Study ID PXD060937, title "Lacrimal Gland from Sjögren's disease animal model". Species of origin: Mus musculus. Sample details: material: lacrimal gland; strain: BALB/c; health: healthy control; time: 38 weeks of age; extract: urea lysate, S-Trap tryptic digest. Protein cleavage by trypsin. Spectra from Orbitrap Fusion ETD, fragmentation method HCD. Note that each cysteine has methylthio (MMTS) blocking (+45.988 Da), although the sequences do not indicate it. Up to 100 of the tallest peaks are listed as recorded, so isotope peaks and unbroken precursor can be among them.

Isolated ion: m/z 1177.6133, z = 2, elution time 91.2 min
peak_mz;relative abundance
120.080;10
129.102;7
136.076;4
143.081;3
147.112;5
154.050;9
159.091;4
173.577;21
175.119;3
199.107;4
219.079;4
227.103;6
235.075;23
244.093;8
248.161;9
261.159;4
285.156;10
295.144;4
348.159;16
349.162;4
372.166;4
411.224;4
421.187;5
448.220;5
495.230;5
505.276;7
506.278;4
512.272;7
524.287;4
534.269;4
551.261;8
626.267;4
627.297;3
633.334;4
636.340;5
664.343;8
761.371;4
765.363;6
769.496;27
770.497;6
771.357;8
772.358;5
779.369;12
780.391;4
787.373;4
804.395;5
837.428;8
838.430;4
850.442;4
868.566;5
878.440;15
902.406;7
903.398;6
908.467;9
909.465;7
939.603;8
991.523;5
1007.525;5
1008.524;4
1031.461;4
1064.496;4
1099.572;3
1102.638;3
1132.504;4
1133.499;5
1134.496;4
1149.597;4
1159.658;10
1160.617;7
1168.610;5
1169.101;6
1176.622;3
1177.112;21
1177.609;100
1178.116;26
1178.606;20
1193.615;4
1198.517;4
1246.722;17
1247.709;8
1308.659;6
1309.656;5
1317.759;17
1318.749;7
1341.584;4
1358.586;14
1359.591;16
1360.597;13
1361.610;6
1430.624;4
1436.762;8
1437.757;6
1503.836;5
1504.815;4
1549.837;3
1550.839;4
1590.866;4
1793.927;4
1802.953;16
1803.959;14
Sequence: FFGSLPDSWASGYAVPVVTVVR - 0.90
Modified residues: none; Elemental formula: C112H164N26O30; Monoisotopic mass: 2353.2107 Da; Cleavages seen: 10 of 21; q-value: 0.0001; Taxon: Mus musculus; Precursor neutral mass: 2353.212 Da; Order not fixed by the main ion series: G3-L5, P6-D7, S11-Y13, P16-V21
Peak identities:
120.080  imm. F
136.076  imm. Y
159.091  imm. W
175.119  y1
295.144  b2
421.187  b4-H2O
534.269  b5-H2O
769.496  y7
770.497  y7 13C
868.566  y8
939.603  y9
1168.610  precursor-H2O(2+)
1246.722  y12
1317.759  y13
1503.836  y14
1590.866  y15
1802.953  y17
1803.959  y17 13C
Probable second peptide in the scan: GVQYLNEIKDSVVAGFQWATK/2 at m/z 1177.11, with y1 147.112, y2 248.161, b3 285.156, b4 448.220, y4 505.276, y5 633.334, b7 804.395, y7 837.428, y8 908.467, y12 1308.659, y13 1436.762, y14 1549.837